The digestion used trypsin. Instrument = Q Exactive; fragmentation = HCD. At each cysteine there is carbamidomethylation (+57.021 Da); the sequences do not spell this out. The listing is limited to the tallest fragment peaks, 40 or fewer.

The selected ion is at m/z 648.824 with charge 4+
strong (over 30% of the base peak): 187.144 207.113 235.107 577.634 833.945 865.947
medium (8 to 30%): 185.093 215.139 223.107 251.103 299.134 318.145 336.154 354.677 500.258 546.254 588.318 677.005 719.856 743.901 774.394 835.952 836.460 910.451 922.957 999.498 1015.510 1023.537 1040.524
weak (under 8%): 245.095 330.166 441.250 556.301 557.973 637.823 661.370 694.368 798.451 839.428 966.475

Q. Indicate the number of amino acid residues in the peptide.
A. Residues: 22.

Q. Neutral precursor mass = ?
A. 2591.267 Da, found by subtracting 1.00728 from the m/z and multiplying the difference by 4.

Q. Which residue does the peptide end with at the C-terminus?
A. Lysine (K)

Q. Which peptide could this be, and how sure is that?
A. AYTIDPSNPM[Oxidation]VLNHLANHFFFK - 99%

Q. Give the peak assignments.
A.
441.250: y3
588.318: y4
839.428: y6
910.451: y7
1023.537: y8
637.823: y10 2+
694.368: y11 2+
743.901: y12 2+
865.947: y14 2+
577.634: y14 3+
922.957: y15 2+
966.475: y16 2+
677.005: y17 3+
235.107: b2
336.154: b3
354.677: y5-NH3 2+
833.945: y14-CH4SO 2+
318.145: b3-H2O
546.254: b5-H2O
207.113: a2
185.093: int PS
187.144: int TI-CO
215.139: int TI
245.095: int PM[Oxidation]
299.134: int PSN
330.166: int TID